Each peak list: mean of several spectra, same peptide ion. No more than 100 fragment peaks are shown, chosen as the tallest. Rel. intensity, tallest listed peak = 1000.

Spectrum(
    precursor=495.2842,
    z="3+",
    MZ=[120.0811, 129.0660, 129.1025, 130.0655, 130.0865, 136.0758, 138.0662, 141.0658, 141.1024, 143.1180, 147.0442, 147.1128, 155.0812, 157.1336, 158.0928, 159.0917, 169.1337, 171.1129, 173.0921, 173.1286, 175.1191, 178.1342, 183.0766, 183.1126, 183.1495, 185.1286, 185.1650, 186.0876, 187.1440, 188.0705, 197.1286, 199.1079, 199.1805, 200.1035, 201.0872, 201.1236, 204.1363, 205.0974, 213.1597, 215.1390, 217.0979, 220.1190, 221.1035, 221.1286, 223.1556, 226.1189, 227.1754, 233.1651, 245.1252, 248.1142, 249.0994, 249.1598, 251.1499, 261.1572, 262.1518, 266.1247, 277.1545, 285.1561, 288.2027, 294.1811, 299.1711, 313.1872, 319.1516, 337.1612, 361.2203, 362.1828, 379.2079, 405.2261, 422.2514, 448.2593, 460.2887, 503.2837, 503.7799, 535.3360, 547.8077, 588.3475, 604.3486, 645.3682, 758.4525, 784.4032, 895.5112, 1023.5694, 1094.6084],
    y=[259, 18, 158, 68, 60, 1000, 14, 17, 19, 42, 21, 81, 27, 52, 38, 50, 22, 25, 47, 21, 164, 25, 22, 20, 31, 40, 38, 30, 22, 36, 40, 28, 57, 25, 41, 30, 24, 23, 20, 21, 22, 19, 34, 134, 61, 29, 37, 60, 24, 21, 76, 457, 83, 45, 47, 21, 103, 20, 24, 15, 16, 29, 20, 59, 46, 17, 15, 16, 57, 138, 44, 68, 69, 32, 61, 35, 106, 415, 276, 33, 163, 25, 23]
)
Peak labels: y1 at 175.1191 | y2 at 262.1518 | y3 at 361.2203 | y4 at 460.2887 | y5 at 588.3475 | y6 at 645.3682 | y7 at 758.4525 | y8 at 895.5112 | y8(2+) at 448.2593 | y9 at 1023.5694 | y10 at 1094.6084 | y10(2+) at 547.8077 | y11(2+) at 604.3486 | b2 at 277.1545 | y1-NH3 at 158.0928 | y2-NH3 at 245.1252 | y9-H2O(2+) at 503.2837 | b9-H2O(2+) at 503.7799 | a2 at 249.1598 | int(LG-CO) at 143.1180 | int(LA-CO) at 157.1336 | int(LG) at 171.1129 | int(LA) at 185.1286 | int(GQ) at 186.0876 | int(LL-CO) at 199.1805 | int(AQ) at 200.1035 | int(HL-CO) at 223.1556 | int(LL) at 227.1754 | int(HL) at 251.1499 | int(QH) at 266.1247 | int(GQV) at 285.1561 | int(LGQ) at 299.1711 | int(LAQ) at 313.1872 | int(AQH) at 337.1612 | int(QHL) at 379.2079 | Imm-Y at 136.0758
Proposed sequence: YLLAQHLGQVVSR [confident]
Modified residues: none
Share of listed intensity explained: 67%
Bonds covered: 11 of 12
Protein: Transcriptional regulatory protein CpxR (cpxR, P0AE88)
Residues: 166-178
Residues whose order the peaks leave open: Y1-L2

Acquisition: The sample comes from Escherichia coli. Fragmentation was carried out by HCD.